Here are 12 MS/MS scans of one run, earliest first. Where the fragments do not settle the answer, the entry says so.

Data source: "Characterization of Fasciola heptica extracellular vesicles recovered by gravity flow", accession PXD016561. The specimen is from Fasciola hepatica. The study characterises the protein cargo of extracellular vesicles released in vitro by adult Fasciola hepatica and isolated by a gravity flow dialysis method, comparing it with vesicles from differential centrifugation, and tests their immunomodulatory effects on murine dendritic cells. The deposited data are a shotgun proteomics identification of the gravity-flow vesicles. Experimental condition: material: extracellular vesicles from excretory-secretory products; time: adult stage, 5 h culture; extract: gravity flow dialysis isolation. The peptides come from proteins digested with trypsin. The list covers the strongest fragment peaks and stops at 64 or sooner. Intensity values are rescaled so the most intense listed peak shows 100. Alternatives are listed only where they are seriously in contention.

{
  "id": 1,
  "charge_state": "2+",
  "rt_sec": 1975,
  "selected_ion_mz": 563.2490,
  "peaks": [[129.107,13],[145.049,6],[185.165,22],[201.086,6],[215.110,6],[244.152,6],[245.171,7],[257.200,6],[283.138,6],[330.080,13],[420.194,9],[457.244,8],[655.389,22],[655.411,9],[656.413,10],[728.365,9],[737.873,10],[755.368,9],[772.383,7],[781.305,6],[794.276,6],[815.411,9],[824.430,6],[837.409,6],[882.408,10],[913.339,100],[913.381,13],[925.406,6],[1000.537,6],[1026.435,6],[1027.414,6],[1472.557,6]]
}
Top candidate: VIDC(cam)SMSDAK - 45%; else another sequence or form - 55%
Peak labels: 913.339: y8 | 1026.435: y9 | 185.165: a2

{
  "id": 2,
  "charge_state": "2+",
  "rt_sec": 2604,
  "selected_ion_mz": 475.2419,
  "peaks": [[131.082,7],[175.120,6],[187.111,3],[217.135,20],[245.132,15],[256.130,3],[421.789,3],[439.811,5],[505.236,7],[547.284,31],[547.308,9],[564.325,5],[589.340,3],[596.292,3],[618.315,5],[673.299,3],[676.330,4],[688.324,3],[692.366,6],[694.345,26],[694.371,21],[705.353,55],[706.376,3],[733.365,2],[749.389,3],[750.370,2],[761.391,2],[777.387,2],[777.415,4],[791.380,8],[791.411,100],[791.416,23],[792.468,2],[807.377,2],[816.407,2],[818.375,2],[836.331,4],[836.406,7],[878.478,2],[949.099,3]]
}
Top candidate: LMSLESNR - 90%
Share of listed intensity explained: 29%
Source protein: Late endosomal/lysosomal adaptor and MAPK and MTOR activator 4 (D915_002474, A0A4E0RGB0)
Protein positions: 82-89
Peak labels: 175.120: y1 | 505.236: y4 | 618.315: y5 | 705.353: y6 | 836.406: y7 | 245.132: b2 | 688.324: y6-NH3 | 818.375: y7-H2O | 217.135: a2

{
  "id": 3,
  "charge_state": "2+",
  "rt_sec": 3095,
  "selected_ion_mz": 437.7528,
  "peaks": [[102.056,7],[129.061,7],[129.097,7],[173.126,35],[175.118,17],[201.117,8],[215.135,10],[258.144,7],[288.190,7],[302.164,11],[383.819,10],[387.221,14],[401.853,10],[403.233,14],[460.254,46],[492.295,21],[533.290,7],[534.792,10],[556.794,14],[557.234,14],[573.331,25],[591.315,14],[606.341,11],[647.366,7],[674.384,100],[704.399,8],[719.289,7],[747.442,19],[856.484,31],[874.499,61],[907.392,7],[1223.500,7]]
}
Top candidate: TVTLGLDR - 95%
Share of listed intensity explained: 52%
Source protein: Uncharacterized protein (D915_002974, A0A2H1CKQ1)
Protein positions: 5-12
Peak labels: 175.118: y1 | 403.233: y3 | 460.254: y4 | 573.331: y5 | 674.384: y6 | 173.126: a2 | 874.499: parent

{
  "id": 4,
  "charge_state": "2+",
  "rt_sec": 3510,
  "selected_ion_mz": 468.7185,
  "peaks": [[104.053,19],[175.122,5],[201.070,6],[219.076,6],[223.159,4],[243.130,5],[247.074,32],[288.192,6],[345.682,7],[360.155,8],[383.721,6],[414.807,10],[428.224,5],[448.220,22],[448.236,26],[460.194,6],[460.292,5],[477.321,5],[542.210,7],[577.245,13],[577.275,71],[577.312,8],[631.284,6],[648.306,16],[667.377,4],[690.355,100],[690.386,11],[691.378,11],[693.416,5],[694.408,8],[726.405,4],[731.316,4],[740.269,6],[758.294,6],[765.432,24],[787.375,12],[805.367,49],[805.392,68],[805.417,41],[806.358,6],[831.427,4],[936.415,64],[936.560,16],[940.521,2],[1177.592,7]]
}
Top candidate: MDIEC(cam)LR - 85%; else another sequence or form - 15%
Share of listed intensity explained: 47%
Source protein: Guanine nucleotide-binding protein subunit gamma (D915_005341, A0A4E0R7U6)
Protein positions: 22-28
Peak labels: 175.122: y1 | 448.236: y3 | 577.275: y4 | 690.355: y5 | 345.682: y5++ | 805.392: y6 | 247.074: b2 | 360.155: b3 | 787.375: y6-H2O | 219.076: a2 | 104.053: immonium M

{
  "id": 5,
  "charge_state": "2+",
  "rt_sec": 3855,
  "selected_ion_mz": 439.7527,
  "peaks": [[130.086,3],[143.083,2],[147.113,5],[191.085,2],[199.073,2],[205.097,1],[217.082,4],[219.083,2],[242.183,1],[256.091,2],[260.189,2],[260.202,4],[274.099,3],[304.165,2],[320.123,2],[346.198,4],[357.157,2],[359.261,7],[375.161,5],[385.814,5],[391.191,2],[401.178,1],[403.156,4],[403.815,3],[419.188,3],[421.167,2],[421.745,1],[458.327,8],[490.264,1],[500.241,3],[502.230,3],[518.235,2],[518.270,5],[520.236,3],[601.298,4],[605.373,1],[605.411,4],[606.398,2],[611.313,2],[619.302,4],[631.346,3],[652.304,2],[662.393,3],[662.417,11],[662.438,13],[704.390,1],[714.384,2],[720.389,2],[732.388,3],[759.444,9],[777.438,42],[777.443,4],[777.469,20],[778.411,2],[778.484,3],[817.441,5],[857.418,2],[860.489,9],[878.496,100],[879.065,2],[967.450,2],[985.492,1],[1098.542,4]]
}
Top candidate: unassigned

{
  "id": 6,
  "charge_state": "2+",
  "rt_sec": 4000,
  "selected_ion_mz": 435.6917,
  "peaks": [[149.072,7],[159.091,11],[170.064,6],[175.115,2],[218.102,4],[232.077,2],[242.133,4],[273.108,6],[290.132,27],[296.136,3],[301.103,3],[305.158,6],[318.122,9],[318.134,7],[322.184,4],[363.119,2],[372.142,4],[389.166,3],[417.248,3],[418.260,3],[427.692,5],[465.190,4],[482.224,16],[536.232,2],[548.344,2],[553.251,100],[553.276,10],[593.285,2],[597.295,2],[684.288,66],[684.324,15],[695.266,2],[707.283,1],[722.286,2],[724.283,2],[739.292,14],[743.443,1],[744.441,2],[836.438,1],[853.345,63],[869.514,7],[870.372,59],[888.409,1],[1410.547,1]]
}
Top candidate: no confident match

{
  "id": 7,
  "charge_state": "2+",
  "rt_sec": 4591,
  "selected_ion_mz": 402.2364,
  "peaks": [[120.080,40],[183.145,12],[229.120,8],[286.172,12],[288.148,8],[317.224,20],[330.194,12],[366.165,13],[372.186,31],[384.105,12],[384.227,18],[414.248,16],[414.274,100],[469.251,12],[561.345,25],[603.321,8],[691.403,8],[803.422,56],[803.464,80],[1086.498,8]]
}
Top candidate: ELFPLGK - 75%; else another sequence or form - 25%
Peak labels: 317.224: y3 | 414.274: y4 | 561.345: y5 | 372.186: b3-H2O | 469.251: b4-H2O | 803.464: parent | 120.080: immonium F

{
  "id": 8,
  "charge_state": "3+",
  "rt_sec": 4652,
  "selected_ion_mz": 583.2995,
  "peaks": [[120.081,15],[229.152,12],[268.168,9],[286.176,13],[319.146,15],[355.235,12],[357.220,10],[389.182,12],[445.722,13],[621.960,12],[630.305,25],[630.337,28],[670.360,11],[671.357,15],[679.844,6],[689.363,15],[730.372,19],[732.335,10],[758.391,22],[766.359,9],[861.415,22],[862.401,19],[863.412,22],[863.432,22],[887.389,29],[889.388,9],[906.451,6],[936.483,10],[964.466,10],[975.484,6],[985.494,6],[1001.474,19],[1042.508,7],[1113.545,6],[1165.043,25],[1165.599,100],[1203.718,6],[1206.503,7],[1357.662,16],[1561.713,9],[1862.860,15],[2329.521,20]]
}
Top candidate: unassigned

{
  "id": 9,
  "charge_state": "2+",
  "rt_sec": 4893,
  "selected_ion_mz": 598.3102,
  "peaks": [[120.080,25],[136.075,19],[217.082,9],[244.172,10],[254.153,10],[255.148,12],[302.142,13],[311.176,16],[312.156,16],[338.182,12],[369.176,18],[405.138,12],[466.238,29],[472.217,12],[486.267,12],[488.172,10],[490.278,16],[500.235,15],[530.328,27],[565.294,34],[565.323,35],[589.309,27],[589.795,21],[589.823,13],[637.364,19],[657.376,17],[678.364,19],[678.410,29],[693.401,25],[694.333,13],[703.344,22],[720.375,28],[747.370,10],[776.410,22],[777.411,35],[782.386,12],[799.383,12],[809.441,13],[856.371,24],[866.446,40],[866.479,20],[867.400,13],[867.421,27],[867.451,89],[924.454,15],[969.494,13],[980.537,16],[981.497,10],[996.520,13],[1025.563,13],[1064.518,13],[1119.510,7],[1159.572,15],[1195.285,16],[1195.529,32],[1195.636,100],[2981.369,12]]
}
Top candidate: ESLGMIVQYR - 85%; else another sequence or form - 15%
Share of listed intensity explained: 19%
Source protein: Beta arrestin 1 (D915_008150, A0A4E0R1Q2)
Protein positions: 364-373
Peak labels: 338.182: y2 | 466.238: y3 | 809.441: y6 | 866.446: y7 | 490.278: y8++ | 217.082: b2 | 312.156: b3-H2O | 369.176: b4-H2O | 589.309: parent-H2O++ | 589.795: parent-NH3++ | 136.075: immonium Y

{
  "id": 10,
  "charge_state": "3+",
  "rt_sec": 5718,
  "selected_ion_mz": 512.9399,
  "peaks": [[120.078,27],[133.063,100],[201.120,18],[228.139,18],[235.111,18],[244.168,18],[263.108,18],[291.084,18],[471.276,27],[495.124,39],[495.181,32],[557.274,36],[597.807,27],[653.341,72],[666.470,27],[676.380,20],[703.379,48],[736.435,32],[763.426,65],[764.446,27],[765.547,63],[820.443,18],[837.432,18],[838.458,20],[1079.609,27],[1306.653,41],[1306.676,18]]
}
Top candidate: IPIFVGHVTDPEVN - 75%; else another sequence or form - 25%
Peak labels: 133.063: y1 | 764.446: b7 | 1079.609: b10 | 653.341: b12++ | 120.078: immonium F

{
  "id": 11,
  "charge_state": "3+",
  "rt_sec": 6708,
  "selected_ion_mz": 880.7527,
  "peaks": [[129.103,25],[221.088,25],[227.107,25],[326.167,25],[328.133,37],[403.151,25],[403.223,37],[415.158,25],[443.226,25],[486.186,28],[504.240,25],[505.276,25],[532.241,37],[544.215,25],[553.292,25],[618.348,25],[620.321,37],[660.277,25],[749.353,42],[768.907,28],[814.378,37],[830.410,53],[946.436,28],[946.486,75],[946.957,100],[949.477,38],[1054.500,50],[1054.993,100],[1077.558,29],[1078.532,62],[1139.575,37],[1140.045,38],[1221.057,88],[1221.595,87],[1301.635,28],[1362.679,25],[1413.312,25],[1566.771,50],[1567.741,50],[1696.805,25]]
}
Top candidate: AQYGISEPVEPEFDFTPDERWK - 70%; else another sequence or form - 30%
Peak labels: 618.348: y4 | 830.410: y6 | 1078.532: y8 | 946.436: y15++ | 1054.500: y17++ | 1221.057: y20++ | 814.378: y20+++ | 749.353: b7 | 129.103: y1-H2O | 1054.993: y17++ iso1

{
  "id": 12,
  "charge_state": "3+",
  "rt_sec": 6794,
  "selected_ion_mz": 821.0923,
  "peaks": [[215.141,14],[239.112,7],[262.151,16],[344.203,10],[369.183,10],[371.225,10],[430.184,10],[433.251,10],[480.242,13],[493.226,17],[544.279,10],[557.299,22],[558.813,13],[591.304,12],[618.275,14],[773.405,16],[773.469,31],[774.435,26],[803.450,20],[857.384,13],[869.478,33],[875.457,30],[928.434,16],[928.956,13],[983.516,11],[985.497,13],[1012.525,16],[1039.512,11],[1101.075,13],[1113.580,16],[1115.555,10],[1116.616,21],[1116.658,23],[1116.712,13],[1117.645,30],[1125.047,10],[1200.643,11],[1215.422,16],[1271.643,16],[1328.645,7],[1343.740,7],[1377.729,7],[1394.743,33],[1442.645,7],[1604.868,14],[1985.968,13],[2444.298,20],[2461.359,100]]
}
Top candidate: no peptide assigned